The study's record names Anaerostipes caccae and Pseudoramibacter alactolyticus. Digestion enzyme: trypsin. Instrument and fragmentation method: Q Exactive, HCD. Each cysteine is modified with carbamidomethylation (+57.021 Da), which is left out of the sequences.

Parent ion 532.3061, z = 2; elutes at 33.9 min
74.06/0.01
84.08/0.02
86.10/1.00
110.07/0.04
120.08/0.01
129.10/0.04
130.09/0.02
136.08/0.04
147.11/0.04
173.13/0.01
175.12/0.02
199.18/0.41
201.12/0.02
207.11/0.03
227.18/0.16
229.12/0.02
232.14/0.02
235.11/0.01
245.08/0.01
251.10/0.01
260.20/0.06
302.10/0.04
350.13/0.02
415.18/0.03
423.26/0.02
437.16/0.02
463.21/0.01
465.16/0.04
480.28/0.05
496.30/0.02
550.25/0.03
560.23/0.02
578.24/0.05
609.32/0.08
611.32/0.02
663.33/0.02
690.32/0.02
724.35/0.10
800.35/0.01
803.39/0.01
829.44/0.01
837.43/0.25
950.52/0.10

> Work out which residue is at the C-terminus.
Lysine, K.

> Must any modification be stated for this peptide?
No, none to report.

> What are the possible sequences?
ILLDEGYIK
Match confidence: 99%

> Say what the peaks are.
86.10: imm(L/I)
199.18: a2
837.43: y7
227.18: b2
950.52: y8
724.35: y6
609.32: y5
260.20: y2
480.28: y4
465.16: int DEGY
136.08: imm(Y)
147.11: y1
129.10: y1-H2O
302.10: int DEG
415.18: int LDEG
84.08: imm(K-NH3)
229.12: int LD
423.26: y3
350.13: int EGY
130.09: y1-NH3
201.12: int LD-CO
245.08: int DE

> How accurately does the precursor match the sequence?
The theoretical m/z is 532.3053, which gives an error of +1.4 ppm.

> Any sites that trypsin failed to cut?
None were missed.